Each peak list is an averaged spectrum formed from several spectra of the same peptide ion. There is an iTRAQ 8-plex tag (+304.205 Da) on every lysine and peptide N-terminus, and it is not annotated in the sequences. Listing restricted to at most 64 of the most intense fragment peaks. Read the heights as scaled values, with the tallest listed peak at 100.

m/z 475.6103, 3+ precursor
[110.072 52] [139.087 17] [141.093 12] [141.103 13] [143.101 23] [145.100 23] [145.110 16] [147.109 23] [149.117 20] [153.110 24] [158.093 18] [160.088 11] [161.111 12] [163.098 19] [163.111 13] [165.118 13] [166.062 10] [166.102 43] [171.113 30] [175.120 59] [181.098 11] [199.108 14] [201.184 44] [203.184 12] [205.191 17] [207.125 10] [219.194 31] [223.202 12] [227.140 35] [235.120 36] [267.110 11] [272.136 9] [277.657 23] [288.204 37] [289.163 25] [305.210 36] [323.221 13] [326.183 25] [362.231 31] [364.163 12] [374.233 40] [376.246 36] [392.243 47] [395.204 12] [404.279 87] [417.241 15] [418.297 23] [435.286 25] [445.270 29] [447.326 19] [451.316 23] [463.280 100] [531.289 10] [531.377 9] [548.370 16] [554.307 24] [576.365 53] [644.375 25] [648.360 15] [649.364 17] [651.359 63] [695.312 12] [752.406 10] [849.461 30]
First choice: SALPTPHEIR
How sure: 0.99
Alternative assignments: none close
Share of listed intensity explained: 40% | Source protein: ATP-dependent Clp protease ATP-binding subunit ClpX (clpX, P0A6H1) | Organism: Escherichia coli
Annotation:
- 175.120: y1
- 288.204: y2
- 554.307: y4
- 277.657: y4^2+
- 651.359: y5
- 326.183: y5^2+
- 752.406: y6
- 849.461: y7
- 392.243: b1
- 463.280: b2
- 576.365: b3
- 158.093: y1-NH3
- 445.270: b2-H2O
- 435.286: a2
- 548.370: a3
- 364.163: internal-PHE
- 110.072: Imm-H
- 305.210: whole tag

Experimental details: Taxon: Escherichia coli. Fragment ions were generated by HCD.